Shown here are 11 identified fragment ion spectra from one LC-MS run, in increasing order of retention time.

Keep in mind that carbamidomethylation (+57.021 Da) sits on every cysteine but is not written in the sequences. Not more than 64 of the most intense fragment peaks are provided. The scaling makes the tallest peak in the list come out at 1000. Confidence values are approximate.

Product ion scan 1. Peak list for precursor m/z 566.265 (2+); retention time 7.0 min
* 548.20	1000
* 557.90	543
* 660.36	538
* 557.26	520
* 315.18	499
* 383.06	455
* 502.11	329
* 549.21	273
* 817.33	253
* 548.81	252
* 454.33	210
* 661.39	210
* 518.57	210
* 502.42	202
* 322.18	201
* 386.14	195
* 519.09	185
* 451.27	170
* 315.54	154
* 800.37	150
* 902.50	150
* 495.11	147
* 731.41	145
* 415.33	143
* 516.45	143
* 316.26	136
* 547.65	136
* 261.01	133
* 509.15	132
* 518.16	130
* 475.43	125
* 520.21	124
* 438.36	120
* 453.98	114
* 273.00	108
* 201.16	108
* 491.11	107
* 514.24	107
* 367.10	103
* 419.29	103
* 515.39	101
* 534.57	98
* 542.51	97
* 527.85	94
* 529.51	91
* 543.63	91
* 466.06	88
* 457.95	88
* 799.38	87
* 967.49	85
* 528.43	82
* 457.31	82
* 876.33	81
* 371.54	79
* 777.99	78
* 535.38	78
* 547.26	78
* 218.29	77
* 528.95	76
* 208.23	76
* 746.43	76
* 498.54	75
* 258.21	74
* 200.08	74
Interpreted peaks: y2 +AK 218.29 | y3 +P 315.18 | y4 +A 386.14 | y5 +A 457.31 | y9 902.50 | b8 746.43 | b9 +A 817.33 | y2-18 200.08 | y2-17 201.16 | b9-18 799.38 | b9-17 800.37 | b11-18 967.49 | precursor-18^2+ 557.26
Hits:
1. TGASDNEAAPAK [near certain, 99%]
Share of listed intensity explained: 21%
Bonds covered: 5 of 11
Order not fixed by the main ion series: T1-A3, S4-E7, A11-K12

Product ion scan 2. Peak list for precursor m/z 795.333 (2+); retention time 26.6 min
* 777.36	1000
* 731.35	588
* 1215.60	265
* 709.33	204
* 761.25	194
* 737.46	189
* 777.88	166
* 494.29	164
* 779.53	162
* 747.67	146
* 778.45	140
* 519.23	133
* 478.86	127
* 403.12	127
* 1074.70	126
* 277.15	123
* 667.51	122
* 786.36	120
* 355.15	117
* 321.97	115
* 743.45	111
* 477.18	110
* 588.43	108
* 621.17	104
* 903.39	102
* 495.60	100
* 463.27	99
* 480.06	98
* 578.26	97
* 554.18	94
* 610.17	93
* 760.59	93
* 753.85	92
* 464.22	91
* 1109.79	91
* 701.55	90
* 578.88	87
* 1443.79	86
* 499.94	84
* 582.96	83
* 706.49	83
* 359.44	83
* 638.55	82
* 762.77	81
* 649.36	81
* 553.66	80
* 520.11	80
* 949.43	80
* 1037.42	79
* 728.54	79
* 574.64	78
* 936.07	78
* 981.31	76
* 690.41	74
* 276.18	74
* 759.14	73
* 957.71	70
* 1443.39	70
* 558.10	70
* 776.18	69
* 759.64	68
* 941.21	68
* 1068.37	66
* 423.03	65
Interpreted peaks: y9 981.31 | y11 +SM[Oxidation] 1215.60 | y13^2+ +AM 709.33 | b14 1443.39 | b10-18 1037.42 | precursor-18^2+ 786.36
Hits:
1. TAAMSM[Oxidation]ETSEASETK [very likely, 85%]
Share of listed intensity explained: 10%
Bonds covered: 4 of 14
Order not fixed by the main ion series: T1-A2, A3-M4, S5-M6, E7-T14

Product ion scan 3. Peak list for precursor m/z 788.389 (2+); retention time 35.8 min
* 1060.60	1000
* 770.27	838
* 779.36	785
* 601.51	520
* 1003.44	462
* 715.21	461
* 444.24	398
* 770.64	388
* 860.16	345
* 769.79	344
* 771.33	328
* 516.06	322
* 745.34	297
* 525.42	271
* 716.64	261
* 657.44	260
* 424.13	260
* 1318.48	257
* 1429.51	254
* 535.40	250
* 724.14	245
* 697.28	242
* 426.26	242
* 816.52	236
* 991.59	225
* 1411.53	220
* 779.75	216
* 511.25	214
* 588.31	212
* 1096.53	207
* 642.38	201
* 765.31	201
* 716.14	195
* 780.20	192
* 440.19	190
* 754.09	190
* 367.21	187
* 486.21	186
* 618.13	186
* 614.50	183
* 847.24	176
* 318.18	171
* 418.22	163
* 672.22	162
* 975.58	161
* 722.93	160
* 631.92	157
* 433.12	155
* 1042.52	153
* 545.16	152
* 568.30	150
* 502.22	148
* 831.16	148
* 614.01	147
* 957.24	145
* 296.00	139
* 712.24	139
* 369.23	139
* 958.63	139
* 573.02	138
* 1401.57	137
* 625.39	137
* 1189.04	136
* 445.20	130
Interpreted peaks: y4 433.12 | y6 +PA 601.51 | y7 +N 715.21 | b14 1429.51 | y5-18 486.21 | y7-18 697.28 | b3-18 296.00 | b9-18 957.24 | b14-18 1411.53 | y12^2+ or b6 631.92 | precursor-18^2+ 779.36 | y7 isotope 716.14
Hits:
1. ITVTCGTQNPAGTQK [very likely, 90%]
Share of listed intensity explained: 22%
Bonds covered: 4 of 14
Order not fixed by the main ion series: I1-Q8, P10-A11, G12-Q14

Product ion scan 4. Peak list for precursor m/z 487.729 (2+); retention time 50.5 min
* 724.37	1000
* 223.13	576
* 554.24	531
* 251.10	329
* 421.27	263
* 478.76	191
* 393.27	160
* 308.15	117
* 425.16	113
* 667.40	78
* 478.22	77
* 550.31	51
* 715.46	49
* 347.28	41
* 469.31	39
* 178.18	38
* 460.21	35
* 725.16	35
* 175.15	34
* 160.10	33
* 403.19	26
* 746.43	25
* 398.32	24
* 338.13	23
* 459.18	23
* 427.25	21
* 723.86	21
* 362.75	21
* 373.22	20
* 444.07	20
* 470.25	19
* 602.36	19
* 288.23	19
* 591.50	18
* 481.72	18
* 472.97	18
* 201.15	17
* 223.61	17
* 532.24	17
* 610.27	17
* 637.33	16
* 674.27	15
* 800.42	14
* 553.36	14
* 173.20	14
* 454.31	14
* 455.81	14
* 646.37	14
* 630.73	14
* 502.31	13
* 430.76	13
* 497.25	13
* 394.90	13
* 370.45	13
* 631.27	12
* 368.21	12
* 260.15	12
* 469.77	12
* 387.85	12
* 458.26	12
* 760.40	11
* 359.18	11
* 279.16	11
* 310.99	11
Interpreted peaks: y1 +R 175.15 | y2 +Y 338.13 | y3 +S 425.16 | y4 +E 554.24 | y5 +I 667.40 | y6 +G 724.37 | y6^2+ 362.75 | b2 +SY 251.10 | b3 +G 308.15 | b4 +I 421.27 | b5 +E 550.31 | b4-18 403.19 | a2 223.13 | a4 393.27 | precursor-18^2+ 478.76
Hits:
1. SYGIESYR [near certain, 99%]
Share of listed intensity explained: 78%
Bonds covered: 6 of 7
Order not fixed by the main ion series: S1-Y2

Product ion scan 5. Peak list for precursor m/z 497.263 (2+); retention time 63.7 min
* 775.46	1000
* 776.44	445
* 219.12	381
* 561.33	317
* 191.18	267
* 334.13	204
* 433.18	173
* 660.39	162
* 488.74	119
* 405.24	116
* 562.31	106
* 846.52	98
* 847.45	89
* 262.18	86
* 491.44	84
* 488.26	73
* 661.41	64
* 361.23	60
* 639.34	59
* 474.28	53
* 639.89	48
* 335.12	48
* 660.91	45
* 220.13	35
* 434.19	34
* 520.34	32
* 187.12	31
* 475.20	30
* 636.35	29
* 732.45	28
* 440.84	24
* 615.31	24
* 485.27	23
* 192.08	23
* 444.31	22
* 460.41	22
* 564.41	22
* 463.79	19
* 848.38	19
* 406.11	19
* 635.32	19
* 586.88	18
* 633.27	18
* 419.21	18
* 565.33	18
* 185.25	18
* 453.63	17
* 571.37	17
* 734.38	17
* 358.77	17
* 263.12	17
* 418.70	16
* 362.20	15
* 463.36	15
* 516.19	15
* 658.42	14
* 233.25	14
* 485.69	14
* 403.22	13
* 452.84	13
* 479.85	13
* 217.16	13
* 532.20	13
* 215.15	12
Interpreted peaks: y2 +DK 262.18 | y3 +V 361.23 | y4 +L 474.28 | y5 +S 561.33 | y6 +V 660.39 | y7 +D 775.46 | y8 +A 846.52 | b2 +FA 219.12 | b3 +D 334.13 | b4 +V 433.18 | b5 +S 520.34 | b7 +LV 732.45 | b8 +D 847.45 | b6-18 615.31 | a2 191.18 | a4 405.24 | precursor-18^2+ 488.26 | y3 isotope 362.20 | b4 isotope 434.19 | y5 isotope 562.31 | y7 isotope 776.44 | b8 isotope 848.38
Hits:
1. FADVSLVDK [near certain, 99%]
Share of listed intensity explained: 77%
Bonds covered: 8 of 8
Order not fixed by the main ion series: none

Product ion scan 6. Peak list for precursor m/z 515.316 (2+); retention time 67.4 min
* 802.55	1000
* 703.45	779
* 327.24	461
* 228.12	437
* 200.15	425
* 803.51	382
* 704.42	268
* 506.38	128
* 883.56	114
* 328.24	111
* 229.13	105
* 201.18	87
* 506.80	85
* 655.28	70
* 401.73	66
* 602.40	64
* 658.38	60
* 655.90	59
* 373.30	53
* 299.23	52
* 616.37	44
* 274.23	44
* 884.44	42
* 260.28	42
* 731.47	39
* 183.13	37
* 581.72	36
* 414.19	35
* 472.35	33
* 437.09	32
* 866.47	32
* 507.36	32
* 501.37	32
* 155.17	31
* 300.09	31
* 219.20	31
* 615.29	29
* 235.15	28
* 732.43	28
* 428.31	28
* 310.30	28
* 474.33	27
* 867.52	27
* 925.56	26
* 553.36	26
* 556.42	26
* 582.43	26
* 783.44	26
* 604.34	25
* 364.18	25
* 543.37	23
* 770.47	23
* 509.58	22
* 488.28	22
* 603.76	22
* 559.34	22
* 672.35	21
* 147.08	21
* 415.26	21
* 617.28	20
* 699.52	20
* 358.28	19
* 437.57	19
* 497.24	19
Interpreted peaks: y1 +K 147.08 | y2 +I 260.28 | y3 +L 373.30 | y5 +TQ 602.40 | y6 +T 703.45 | y7 +V 802.55 | y7^2+ 401.73 | b2 +NL 228.12 | b3 +V 327.24 | b4 +T 428.31 | b7 +TQL 770.47 | b8 +I 883.56 | b3-17 310.30 | b8-17 866.47 | a2 200.15 | a3 299.23 | precursor-18^2+ 506.38 | y6 isotope 704.42 | y7 isotope 803.51 | b8 isotope 884.44
Hits:
1. NLVTTQLIK [near certain, 99%]
Share of listed intensity explained: 73%
Bonds covered: 6 of 8
Order not fixed by the main ion series: N1-L2, T5-Q6

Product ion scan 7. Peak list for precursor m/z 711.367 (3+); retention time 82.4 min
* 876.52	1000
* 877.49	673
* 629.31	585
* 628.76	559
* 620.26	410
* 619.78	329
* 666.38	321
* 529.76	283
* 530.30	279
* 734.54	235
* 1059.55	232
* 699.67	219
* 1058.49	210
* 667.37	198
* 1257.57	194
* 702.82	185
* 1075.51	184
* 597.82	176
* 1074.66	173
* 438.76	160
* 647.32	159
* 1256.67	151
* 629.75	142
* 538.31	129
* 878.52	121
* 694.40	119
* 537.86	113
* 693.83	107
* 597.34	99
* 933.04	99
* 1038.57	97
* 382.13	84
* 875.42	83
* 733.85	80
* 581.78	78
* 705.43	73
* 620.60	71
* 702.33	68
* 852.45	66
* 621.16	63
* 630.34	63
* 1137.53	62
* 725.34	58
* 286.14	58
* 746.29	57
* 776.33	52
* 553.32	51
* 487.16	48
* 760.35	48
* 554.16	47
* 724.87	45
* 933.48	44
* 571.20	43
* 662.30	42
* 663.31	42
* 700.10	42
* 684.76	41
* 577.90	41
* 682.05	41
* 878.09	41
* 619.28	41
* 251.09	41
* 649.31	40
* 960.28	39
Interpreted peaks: y10 1058.49 | y10^2+ 529.76 | y12 +PT 1256.67 | y12^2+ 629.31 | y14^2+ +PL 733.85 | b2 +LH 251.09 | b5 +SSQ 553.32 | b6 +L 666.38 | b7^2+ +P 382.13 | b8 +L 876.52 | b8^2+ 438.76 | b10 +PT 1074.66 | b10^2+ 537.86 | b14^2+ 693.83 | y14-18^2+ 724.87 | precursor-18^3+ 705.43 | b8 isotope 877.49
Hits:
1. LHSSQLPLPTPSGAYSTTFK [very likely, 90%]
Share of listed intensity explained: 43%
Bonds covered: 7 of 19
Order not fixed by the main ion series: L1-H2, S3-Q5, P9-T10, P11-A14, Y15-K20

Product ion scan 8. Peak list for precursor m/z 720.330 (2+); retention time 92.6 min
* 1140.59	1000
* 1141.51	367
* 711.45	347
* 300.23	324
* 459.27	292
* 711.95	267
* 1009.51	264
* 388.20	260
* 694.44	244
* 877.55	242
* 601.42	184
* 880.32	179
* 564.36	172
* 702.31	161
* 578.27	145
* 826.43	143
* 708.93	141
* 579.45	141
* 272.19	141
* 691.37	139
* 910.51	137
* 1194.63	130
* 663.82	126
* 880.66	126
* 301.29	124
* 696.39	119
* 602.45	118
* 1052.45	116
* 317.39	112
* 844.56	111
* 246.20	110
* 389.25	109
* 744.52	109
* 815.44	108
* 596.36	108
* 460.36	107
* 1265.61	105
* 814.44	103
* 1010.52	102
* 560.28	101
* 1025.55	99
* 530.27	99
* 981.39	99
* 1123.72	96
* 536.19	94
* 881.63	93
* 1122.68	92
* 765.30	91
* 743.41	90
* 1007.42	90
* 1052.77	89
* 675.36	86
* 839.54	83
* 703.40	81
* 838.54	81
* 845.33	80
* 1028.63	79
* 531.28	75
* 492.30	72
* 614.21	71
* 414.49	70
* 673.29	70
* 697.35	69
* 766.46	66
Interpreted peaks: y2 +AR 246.20 | y4 +FV 492.30 | y5 +S 579.45 | y6 +D 694.44 | y9 +EDA 1009.51 | y10 +M 1140.59 | y11^2+ +W 663.82 | b2 +IW 300.23 | b4 +ME 560.28 | b5 +D 675.36 | b10 1194.63 | b11 +A 1265.61 | a2 272.19 | precursor-18^2+ 711.45 | y9 isotope 1010.52 | y10 isotope 1141.51
Hits:
1. IWMEDADSFVAR [near certain, 99%]
Share of listed intensity explained: 39%
Bonds covered: 10 of 11
Order not fixed by the main ion series: F9-V10

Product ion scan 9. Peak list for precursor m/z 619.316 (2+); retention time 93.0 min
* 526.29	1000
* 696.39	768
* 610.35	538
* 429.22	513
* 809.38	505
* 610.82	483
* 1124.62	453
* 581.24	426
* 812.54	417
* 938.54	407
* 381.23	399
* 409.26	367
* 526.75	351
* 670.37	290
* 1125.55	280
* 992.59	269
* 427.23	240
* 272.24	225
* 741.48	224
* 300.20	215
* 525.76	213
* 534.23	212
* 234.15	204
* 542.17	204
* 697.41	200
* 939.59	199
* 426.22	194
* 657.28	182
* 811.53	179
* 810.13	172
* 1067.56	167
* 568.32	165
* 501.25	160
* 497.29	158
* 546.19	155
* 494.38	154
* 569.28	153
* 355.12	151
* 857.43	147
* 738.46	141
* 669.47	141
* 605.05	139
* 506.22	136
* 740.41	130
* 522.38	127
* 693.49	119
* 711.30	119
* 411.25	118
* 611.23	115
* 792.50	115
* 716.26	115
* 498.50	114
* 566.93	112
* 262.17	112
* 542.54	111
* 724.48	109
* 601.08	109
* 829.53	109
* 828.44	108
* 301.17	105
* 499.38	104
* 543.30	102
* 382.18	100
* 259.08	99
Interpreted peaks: y2 +SK 234.15 | y3 +F 381.23 | y4 +I 494.38 | y5 +S 581.24 | y6 +D 696.39 | y7 +L 809.38 | y8 +E 938.54 | y9 +E 1067.56 | y10 +G 1124.62 | b3 +IGE 300.20 | b4 +E 429.22 | b6 +LD 657.28 | b8 +SI 857.43 | b4-18 411.25 | a3 272.24 | precursor-18^2+ 610.35 | y3 isotope 382.18 | y6 isotope 697.41 | y8 isotope 939.59 | y10 isotope 1125.55
Hits:
1. IGEELDSIFSK [near certain, 99%]
Share of listed intensity explained: 42%
Bonds covered: 9 of 10
Order not fixed by the main ion series: S10-K11

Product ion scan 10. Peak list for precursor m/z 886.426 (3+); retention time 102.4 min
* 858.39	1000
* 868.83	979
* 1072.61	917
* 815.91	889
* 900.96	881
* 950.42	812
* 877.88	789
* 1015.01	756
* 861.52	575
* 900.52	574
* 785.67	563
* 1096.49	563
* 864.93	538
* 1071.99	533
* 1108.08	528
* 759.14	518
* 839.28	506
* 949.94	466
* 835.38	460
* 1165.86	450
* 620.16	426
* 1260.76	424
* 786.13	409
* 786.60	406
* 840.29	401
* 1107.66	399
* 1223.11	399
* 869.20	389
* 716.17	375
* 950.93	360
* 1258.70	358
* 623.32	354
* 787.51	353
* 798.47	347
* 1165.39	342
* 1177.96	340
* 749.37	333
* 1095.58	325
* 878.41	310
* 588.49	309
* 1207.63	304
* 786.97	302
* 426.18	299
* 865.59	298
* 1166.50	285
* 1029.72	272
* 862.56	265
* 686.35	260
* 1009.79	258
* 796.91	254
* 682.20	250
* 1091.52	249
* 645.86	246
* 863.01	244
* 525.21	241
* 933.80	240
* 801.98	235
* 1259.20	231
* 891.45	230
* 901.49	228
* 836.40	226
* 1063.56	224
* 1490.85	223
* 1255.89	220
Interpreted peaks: y5 623.32 | y12 1260.76 | y14^2+ +AV 716.17 | y17^2+ +VAQ 864.93 | y18^2+ +A 900.96 | y19^2+ +V 950.42 | y20^2+ +E 1015.01 | y21^2+ +D 1071.99 | y22^2+ +A 1107.66 | y23^2+ +D 1165.39 | y25^3+ +AD 839.28 | y26^3+ +A 863.01 | b8 759.14 | b9 +V 858.39 | y18-18^2+ 891.45 | b5-18 426.18
Hits:
1. AAADDADEVAVAQAVLAGHSGDVYSVR [very likely, 90%]
Share of listed intensity explained: 31%
Bonds covered: 12 of 26
Order not fixed by the main ion series: A3-D4, V11-Q13, A14-V15, L16-D22, V23-R27

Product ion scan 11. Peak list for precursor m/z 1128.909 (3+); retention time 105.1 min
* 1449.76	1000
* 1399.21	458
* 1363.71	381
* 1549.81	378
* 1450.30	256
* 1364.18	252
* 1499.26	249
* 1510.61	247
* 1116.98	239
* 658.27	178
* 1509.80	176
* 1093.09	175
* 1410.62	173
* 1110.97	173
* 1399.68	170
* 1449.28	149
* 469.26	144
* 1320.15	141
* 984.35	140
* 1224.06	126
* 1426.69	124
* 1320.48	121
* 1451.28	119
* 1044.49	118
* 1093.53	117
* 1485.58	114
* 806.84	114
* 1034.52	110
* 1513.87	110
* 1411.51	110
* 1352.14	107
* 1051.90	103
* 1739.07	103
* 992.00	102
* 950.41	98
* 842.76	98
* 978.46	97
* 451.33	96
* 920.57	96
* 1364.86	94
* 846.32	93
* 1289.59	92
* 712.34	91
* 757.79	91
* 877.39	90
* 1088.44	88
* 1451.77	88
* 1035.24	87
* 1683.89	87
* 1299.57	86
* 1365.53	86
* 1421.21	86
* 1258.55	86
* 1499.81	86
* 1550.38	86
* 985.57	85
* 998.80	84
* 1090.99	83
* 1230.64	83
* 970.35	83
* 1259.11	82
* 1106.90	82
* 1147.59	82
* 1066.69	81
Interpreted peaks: y16 1683.89 | y18^2+ +GV 920.57 | y20^2+ +VE 1034.52 | y21^2+ +I 1090.99 | y25^2+ 1320.15 | y26^2+ +S 1363.71 | y27^2+ +A 1399.21 | y28^2+ +T 1449.76 | y29^2+ +V 1499.26 | y30^2+ +T 1549.81 | b6-18 469.26 | b14-18 1299.57 | a14 1289.59 | y14 or b31^2+ 1513.87
Hits:
1. SAGATVTASDDEVIVEGVVAPTPGSEITKEDVLK [very likely, 90%]
Share of listed intensity explained: 36%
Bonds covered: 10 of 33
Order not fixed by the main ion series: S1-A4, D10-V13, V15-E16, G17-V18, V19-K34

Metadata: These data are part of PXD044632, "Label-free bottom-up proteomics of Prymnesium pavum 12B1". The analysed material came from Prymnesium parvum. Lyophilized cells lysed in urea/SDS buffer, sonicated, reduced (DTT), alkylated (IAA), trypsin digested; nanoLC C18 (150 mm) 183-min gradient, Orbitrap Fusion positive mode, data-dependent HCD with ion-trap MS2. The sample: strain: 12B1; material: lyophilized cell pellet; extract: tryptic peptides (urea/SDS lysate). The proteins underwent trypsin digestion. Fragmentation by CID; spectra measured on Orbitrap Fusion. Fragment tolerance: 0.5 m/z.